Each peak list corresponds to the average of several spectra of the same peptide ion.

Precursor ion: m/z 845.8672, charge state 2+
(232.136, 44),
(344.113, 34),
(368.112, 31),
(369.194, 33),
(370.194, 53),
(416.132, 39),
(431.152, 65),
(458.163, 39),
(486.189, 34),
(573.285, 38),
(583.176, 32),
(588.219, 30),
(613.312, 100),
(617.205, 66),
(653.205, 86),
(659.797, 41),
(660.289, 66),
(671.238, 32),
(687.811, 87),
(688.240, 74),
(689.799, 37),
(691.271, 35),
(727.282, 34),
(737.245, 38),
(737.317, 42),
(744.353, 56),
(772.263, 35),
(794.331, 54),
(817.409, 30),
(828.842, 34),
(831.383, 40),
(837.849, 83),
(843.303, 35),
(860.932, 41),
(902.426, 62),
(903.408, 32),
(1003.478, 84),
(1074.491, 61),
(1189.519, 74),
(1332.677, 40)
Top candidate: SNN[Deamidated]GGADATASMMLHGR, 0.80 or SN[Deamidated]NGGADATASMMLHGR, 0.15
Fragment matches for the first candidate: 613.312 (y5), 687.811 (y14^2), 1003.478 (y9), 688.240 (b8), 1189.519 (y11), 617.205 (b7), 431.152 (b5), 902.426 (y8), 1074.491 (y10), 744.353 (y6), 232.136 (y2), 831.383 (y7), 772.263 (b9-NH3), 843.303 (b10-NH3), 344.113 (internal-NN[Deamidated]GG), 369.194 (y3)

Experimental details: The sample originates from Zea mays. Fragmentation mode: CID.